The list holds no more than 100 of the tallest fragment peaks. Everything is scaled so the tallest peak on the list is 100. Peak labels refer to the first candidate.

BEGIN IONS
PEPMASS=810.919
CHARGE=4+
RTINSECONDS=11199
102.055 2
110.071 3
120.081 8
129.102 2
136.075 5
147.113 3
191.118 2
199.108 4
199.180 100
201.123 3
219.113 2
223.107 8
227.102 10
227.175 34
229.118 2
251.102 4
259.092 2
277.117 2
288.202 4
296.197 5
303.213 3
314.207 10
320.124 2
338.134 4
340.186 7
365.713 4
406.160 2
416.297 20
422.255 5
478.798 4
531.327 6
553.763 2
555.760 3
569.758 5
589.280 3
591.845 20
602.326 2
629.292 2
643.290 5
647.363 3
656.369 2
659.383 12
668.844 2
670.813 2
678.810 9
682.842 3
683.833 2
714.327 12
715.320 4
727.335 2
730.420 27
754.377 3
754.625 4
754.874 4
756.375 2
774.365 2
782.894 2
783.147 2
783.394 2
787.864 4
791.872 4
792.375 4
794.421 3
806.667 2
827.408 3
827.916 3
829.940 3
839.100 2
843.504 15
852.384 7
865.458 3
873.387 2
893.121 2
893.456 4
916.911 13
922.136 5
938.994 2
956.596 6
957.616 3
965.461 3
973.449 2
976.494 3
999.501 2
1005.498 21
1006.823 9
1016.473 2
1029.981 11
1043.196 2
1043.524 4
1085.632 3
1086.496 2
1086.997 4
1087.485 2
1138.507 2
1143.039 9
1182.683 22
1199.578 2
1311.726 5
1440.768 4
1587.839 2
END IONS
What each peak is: 147.113 [y1], 303.213 [y2], 416.297 [y3], 531.327 [y4], 659.383 [y5], 730.420 [y6], 365.713 [y6 2+], 843.504 [y7], 422.255 [y7 2+], 956.596 [y8], 478.798 [y8 2+], 1085.632 [y9], 1182.683 [y10], 591.845 [y10 2+], 1311.726 [y11], 656.369 [y11 2+], 1440.768 [y12], 1587.839 [y13], 794.421 [y13 2+], 829.940 [y14 2+], 865.458 [y15 2+], 938.994 [y16 2+], 893.121 [y23 3+], 922.136 [y24 3+], 976.494 [y25 3+], 1005.498 [y26 3+], 754.377 [y26 4+], 1043.196 [y27 3+], 227.175 [b2], 314.207 [b3], 682.842 [b12 2+], 756.375 [b13 2+], 827.408 [b15 2+], 965.461 [b17 2+], 1029.981 [b18 2+], 1143.039 [b20 2+], 1199.578 [b21 2+], 129.102 [y1-H2O], 647.363 [y11-H2O 2+], 296.197 [b3-H2O], 782.894 [b14-H2O 2+], 199.180 [a2], 806.667 [prec-NH3 4+], 191.118 [internal-FA-CO], 199.108 [internal-EP-CO], 201.123 [internal-IS], 219.113 [internal-FA], 223.107 [internal-SY-CO], 227.102 [internal-EP], 229.118 [internal-DI], 251.102 [internal-SY], 259.092 [internal-EE], 277.117 [internal-FE], 320.124 [internal-SYS-H2O], 338.134 [internal-SYS], 340.186 [internal-PEL], 406.160 [internal-FEE], 102.055 [immonium E], 110.071 [immonium H], 120.081 [immonium F], 136.075 [immonium Y], 754.625 [y26 4+ isotope], 754.874 [y26 4+ 2nd isotope], 783.394 [b14-H2O 2+ isotope], 827.916 [b15 2+ isotope], 893.456 [y23 3+ isotope], 1043.524 [y27 3+ isotope]
Leading candidate: LISYSYMVRGGHFAAFEEPELLAQDIRK
How sure: 99%
Modifications: none
Chemical formula: C148H226N38O42S
Calculated monoisotopic mass: 3239.6438 Da
Intensity explained: 80%
Precursor neutral mass: 3239.647 Da

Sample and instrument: Organism(s): Homo sapiens. Recorded for this sample: method: Q Exactive, LC-MS/MS. The peptides come from proteins digested with trypsin. Fragmentation method: HCD.